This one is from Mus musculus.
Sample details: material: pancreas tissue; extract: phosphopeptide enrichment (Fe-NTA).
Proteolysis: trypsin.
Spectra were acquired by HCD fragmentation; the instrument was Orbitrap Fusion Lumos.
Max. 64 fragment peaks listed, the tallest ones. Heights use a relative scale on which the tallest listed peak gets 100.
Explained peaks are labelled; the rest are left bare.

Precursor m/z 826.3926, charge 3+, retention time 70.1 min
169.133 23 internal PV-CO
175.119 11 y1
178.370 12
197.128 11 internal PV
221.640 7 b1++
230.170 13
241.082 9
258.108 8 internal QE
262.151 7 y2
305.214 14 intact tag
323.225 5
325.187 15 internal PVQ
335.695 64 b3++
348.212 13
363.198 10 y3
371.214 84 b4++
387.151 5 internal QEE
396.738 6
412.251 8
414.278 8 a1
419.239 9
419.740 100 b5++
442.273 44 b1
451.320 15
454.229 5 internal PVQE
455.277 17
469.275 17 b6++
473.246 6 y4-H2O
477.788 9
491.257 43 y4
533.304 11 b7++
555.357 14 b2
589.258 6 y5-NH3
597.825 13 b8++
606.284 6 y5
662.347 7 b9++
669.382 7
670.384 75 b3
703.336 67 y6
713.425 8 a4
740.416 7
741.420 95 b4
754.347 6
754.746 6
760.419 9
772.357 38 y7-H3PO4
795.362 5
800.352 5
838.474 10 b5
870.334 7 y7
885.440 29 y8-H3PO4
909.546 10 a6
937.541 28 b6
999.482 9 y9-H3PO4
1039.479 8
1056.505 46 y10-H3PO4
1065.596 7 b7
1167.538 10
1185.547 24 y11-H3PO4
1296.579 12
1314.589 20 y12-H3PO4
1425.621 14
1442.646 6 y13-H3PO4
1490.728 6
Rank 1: (+304.21)-HLDAPVQEEGNIS(+79.97)PDQTSR
Probability: 0.99
Other contenders: none in contention
Modified residues: a TMTpro tag on the N-terminus and phosphorylation on S13; Formula: C94[13C]7H163N28[15N]2O40P; Backbone bonds with an ion: 16 of 18; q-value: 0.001; Protein match: Cell death regulator Aven (Aven, Q9D9K3); Location: 271-289; Protein's organism: Mus musculus; Neutral mass: 2476.156 Da